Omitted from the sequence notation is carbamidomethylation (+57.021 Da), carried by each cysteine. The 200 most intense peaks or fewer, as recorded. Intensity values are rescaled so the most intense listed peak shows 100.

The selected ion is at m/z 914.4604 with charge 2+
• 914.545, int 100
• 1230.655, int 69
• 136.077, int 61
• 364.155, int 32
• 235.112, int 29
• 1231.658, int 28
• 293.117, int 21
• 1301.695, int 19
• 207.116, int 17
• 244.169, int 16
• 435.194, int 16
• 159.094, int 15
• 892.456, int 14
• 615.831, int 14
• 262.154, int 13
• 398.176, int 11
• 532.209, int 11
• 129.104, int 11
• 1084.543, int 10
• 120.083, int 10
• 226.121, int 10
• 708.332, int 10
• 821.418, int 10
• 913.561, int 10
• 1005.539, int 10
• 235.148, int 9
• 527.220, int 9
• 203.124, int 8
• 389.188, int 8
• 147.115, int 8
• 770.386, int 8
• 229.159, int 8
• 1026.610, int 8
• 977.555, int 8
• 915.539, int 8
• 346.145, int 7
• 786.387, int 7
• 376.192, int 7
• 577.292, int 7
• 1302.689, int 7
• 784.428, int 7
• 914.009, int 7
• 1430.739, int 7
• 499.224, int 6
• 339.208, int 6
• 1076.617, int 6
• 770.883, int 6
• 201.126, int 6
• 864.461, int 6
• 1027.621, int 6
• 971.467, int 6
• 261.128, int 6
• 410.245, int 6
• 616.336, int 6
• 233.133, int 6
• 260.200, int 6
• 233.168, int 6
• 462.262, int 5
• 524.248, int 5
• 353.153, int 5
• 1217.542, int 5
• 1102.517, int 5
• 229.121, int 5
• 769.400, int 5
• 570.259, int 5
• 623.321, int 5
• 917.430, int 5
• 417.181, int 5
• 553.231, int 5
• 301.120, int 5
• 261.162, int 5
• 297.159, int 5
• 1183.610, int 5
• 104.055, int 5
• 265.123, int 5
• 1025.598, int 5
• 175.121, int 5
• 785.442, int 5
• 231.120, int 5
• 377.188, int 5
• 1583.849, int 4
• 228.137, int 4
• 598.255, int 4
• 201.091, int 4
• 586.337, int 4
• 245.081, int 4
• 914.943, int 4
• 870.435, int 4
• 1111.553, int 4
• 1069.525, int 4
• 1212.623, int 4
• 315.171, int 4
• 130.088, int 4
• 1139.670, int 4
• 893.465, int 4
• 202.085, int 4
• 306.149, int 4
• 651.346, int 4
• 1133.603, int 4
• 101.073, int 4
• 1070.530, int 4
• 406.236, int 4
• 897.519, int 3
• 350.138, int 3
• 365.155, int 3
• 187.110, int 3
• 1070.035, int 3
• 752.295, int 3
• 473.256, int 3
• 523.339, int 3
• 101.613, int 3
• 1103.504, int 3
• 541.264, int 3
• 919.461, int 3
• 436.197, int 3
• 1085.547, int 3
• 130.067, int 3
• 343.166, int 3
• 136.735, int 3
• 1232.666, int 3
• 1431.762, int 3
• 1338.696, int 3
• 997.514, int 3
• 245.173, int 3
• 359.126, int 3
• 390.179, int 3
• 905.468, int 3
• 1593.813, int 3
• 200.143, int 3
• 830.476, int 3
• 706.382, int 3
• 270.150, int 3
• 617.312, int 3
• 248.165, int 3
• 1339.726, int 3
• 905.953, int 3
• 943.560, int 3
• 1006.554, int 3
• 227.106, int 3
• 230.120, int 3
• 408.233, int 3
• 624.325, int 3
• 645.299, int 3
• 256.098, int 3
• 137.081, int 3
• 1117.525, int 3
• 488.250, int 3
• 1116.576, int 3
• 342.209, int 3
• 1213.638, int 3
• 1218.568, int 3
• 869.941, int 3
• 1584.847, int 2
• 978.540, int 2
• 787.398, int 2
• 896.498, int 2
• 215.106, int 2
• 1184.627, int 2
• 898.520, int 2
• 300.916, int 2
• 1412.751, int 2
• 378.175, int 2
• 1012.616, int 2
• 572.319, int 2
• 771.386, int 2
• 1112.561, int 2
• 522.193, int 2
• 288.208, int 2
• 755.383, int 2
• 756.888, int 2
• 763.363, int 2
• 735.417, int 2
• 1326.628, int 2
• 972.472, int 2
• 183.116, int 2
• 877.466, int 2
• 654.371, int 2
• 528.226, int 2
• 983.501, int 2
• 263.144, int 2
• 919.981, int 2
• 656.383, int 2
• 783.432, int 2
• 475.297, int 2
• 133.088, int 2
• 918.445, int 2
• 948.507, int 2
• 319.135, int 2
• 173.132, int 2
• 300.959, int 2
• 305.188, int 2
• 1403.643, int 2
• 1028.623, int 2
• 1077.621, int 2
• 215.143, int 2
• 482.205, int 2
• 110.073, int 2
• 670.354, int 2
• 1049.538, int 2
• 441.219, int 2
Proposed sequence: YAYEAPQLALMDSDLK, 99%
PTMs: none; Elemental formula: C82H126N18O27S; Precursor error: +16.5 ppm; Explained intensity: 40%; Cleavages seen: 13 of 15; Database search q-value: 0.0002; Order taken from the database: Y1-A2, S13-D14
Ions assigned: y1 (147.12), y2 (260.20), y4 (462.26), y5 (577.29), y6 (708.33), y7 (821.42), y8 (892.46), y9 (1005.54), y10 (1133.60), y11 (1230.66), y11²⁺ (615.83), y12 (1301.70), y12²⁺ (651.35), y13 (1430.74), y14 (1593.81), b2 (235.11), b3 (398.18), b4 (527.22), b5 (598.26), y1-H2O (129.10), y1-NH3 (130.09), y10-NH3 (1116.58), b8-H2O (918.45), a2 (207.12), a4 (499.22), a5 (570.26), internal APQ (297.16), internal PQL (339.21), internal AYE-H2O (346.15), internal AYE (364.16), internal APQL (410.25), internal AYEA (435.19), internal PQLALM (654.37), immonium Q (101.07), immonium M (104.06), immonium Y (136.08), immonium Y M+1 (137.08), internal AYE M+1 (365.16), internal AYEA M+1 (436.20), b4 M+1 (528.23), y11²⁺ M+1 (616.34), y8 M+1 (893.47), y11 M+1 (1231.66), y11 M+2 (1232.67), y12 M+1 (1302.69)
Looks chimeric with: DVGQLHGGIATYGKDPEVQGDLWDGQMYVFDSR/4 at m/z 914.19, with y1 (175.12), b2 (215.11), y2 (262.15), y5 (623.32), y6 (786.39), b9 (877.47), y7 (917.43), b10 (948.51), y9 (1102.52), b12 (1212.62), y10 (1217.54)

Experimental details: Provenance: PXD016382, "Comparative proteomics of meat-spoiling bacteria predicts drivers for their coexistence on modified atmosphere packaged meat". Recorded for this sample: material: bacterial cells; medium: meat simulation medium; time: exponential growth phase. The sample was digested using trypsin. Instrument used: Q Exactive HF-X. Fragmentation used: HCD.